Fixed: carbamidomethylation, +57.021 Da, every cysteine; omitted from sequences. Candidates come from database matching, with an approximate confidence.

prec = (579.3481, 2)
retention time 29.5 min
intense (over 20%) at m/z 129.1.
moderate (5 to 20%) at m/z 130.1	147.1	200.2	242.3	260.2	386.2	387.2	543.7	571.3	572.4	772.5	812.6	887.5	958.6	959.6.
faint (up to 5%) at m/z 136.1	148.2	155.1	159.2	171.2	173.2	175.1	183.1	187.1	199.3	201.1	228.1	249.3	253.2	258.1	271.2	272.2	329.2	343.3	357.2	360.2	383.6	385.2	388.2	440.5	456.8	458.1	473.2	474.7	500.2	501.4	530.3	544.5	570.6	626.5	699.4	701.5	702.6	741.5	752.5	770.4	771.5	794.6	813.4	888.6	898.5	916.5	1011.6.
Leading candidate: AKADAEALKIK (99%)
Calculated mass: 1156.6816 Da
Error: +0.1 ppm
Explained intensity: 59%
Bonds covered: 9 of 10
Precursor neutral mass: 1156.682 Da
Peak annotations:
147.1 → y1
260.2 → y2
501.4 → y4
701.5 → y6
772.5 → y7
887.5 → y8
958.6 → y9
543.7 → y10++
200.2 → b2
271.2 → b3
386.2 → b4
770.4 → b8
898.5 → b9
1011.6 → b10
129.1 → y1-H2O
183.1 → b2-NH3
253.2 → b3-H2O
752.5 → b8-H2O
888.6 → y8 isotope
959.6 → y9 isotope

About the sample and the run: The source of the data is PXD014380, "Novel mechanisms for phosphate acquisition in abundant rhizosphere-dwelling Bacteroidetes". Taxonomy: Flavobacterium sp. 316. The study asks how rhizosphere Flavobacterium acquire phosphorus. The model strain Flavobacterium johnsoniae DSM2064 was grown in triplicate cultures in minimal medium with replete or deplete phosphate, and proteins were analysed by label-free shotgun proteomics. The protein sample was treated with trypsin for digestion. Mass spectrometer used: Orbitrap Fusion ETD. Low-resolution MS/MS; allow 0.5 m/z on fragment masses.